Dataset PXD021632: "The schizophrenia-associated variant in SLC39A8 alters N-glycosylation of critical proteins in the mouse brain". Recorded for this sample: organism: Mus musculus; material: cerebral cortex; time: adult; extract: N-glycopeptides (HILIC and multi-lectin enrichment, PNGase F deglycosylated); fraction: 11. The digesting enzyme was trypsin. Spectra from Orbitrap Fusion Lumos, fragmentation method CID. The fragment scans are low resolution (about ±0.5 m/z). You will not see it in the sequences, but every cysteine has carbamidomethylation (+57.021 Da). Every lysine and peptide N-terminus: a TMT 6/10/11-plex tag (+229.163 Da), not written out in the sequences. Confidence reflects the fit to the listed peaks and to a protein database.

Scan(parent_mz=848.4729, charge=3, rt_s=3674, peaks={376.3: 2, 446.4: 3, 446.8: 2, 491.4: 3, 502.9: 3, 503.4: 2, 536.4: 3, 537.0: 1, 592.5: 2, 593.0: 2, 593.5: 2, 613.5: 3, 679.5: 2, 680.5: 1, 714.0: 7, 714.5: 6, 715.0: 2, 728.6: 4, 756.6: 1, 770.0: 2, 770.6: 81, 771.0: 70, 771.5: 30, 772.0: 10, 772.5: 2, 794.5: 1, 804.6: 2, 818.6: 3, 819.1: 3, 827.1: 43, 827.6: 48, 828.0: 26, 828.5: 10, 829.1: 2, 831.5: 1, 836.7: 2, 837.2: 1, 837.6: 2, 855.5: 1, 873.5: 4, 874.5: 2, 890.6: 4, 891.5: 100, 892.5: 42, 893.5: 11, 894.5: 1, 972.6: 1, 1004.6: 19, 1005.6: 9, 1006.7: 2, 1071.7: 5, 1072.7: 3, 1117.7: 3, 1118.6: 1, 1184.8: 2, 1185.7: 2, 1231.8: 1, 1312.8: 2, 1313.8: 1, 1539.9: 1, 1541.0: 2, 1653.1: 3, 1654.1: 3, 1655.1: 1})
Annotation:
376.3 → y1
491.4 → y2
891.5 → y6
446.4 → y6^2
1004.6 → y7
502.9 → y7^2
1117.7 → y8
1231.8 → y9
613.5 → b4
728.6 → b5
1071.7 → b8
1184.8 → b9
593.0 → b9^2
1312.8 → b10
714.0 → b11^2
1539.9 → b12
770.6 → b12^2
1653.1 → b13
827.1 → b13^2
873.5 → y6-H2O
874.5 → y6-H2O 13C
892.5 → y6 13C
1005.6 → y7 13C
1072.7 → b8 13C
1118.6 → y8 13C
1185.7 → b9 13C
1313.8 → b10 13C
1654.1 → b13 13C
Likeliest peptide: QAALDPFVLQNLLPN[Deamidated]STDK [95%]
PTMs: deamidation on N15
Calculated monoisotopic mass: 2542.4048 Da
Mass error: -3.1 ppm
Intensity explained: 57%
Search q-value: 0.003
Neutral mass: 2542.397 Da